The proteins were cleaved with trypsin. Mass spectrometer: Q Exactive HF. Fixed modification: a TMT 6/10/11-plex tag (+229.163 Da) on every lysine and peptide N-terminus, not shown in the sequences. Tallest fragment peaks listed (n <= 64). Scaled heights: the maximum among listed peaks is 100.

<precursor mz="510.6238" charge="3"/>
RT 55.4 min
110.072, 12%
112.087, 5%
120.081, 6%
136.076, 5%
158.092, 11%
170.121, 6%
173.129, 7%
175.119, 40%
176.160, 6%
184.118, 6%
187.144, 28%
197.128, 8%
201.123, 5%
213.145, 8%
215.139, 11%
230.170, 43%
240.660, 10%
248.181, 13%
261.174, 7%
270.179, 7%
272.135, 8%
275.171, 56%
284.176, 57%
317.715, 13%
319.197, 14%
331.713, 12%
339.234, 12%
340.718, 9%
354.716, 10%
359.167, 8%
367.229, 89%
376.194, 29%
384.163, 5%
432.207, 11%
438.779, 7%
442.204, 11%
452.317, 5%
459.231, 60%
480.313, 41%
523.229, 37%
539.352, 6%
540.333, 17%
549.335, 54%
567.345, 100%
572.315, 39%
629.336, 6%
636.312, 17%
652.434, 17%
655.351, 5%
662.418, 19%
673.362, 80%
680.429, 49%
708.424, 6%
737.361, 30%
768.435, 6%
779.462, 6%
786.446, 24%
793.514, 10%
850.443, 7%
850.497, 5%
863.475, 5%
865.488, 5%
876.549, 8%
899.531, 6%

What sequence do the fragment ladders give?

The precursor, m/z 510.6238 with charge state 3+, has neutral mass 1528.850 Da.

The y ladder begins at 19.018 (water plus a proton) and is read from the C-terminus:
y1 175.119: +156.101 = R
y3 376.194: +201.075 = a gap (could be N + S, in either order)
y4 523.229: +147.035 = M(+15.99)
y5 636.312: +113.083 = L/I
y6 737.361: +101.049 = T
y7 850.443: +113.082 = L/I
Subtract the last y ion from the whole peptide (MH+): 679.41 = residues left unassigned

The b ladder begins at 1.007 (a proton) and is read from the N-terminus:
b1 367.229: +366.222 = H with the terminal +229.16
b2 480.313: +113.084 = L/I
b3 567.345: +87.032 = S
b4 680.429: +113.084 = L/I
b5 793.514: +113.085 = L/I

Reading, N- to C-terminus: HLSLLTLM[+15.9949](201.075 Da)R (unresolved stretches are given as masses). Each L may be isoleucine.

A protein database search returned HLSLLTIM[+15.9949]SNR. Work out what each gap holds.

Gap 201.075 -> SN (201.075)
Peptide mass: 1528.860 Da (calculated).

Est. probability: 0.99
Labelled peaks:
| m/z | ion |
|---|---|
| 567.345 | b3 |
| 367.229 | b1 |
| 673.362 | y6-64 |
| 459.231 | y4-64 |
| 284.176 | b3^2 |
| 275.171 | b3-18^2 |
| 549.335 | b3-18 |
| 680.429 | b4 |
| 230.170 | whole tag |
| 480.313 | b2 |
| 175.119 | y1 |
| 572.315 | y5-64 |
| 523.229 | y4 |
| 737.361 | y6 |
| 376.194 | y3 |
| 187.144 | LT-28 internal |
| 786.446 | y7-64 |
| 662.418 | b4-18 |
| 636.312 | y5 |
| 652.434 | a4 |
| 339.234 | a1 |
| 110.072 | immonium H |
| 331.713 | b4-18^2 |
| 215.139 | LT internal |
| 158.092 | y1-17 |
| 793.514 | b5 |
| 240.660 | b2^2 |
| 340.718 | b4^2 |
| 359.167 | y3-17 |
| 272.135 | y2-17 |
| 197.128 | LT-18 internal |
| 876.549 | b6-18 |
| 438.779 | b6-18^2 |
| 173.129 | LS-28 internal |
| 850.443 | y7 |
| 539.352 | a3 |
| 184.118 | b1^2 |
| 899.531 | y8-64 |
| 452.317 | a2 |
| 112.087 | immonium R-17 |
| 201.123 | LS internal |